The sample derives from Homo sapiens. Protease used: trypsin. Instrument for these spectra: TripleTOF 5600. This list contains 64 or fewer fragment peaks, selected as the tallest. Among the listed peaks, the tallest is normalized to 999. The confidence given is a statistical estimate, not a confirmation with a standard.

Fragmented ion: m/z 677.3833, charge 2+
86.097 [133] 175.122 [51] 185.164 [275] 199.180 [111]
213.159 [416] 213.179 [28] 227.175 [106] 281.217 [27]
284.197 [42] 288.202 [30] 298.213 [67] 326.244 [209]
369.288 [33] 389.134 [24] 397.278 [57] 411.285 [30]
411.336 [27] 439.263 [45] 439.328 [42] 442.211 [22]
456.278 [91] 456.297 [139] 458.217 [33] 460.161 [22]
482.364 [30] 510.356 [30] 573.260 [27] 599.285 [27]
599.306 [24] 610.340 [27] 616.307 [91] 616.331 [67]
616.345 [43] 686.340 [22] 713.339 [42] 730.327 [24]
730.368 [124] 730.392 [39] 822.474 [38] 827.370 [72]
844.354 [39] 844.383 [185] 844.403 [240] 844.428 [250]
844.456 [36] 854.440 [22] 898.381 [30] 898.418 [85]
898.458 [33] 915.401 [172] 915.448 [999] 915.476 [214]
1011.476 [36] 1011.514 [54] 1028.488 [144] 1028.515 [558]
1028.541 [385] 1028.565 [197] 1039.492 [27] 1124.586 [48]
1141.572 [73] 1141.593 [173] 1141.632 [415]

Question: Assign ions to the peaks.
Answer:
86.097,imm. L/I
175.122,y1
185.164,a2
199.180,internal IL-CO
213.159,b2
227.175,internal IL
288.202,y2
298.213,internal ILA
326.244,b3
411.336,a4
439.263,y4-NH3
439.328,b4
442.211,internal C[+57.0215]PAL
456.297,y4
460.161,internal ANNC[+57.0215]
510.356,b5
599.306,y5-NH3
616.331,y5
713.339,y6-NH3
730.368,y6
827.370,y7-NH3
844.403,y7
898.418,y8-NH3
915.448,y8
1011.514,y9-NH3
1028.541,y9
1124.586,y10-NH3
1141.632,y10

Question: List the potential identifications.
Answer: LVILANNC[+57.0215]PALR (99%)

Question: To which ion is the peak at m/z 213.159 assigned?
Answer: What appears at m/z 213.159 is b2, namely the first 2 residues (LV), charge 1+.

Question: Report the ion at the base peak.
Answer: At m/z 915.448 the ion is y8, which denotes the last 8 residues (ANNCPALR), charge 1+.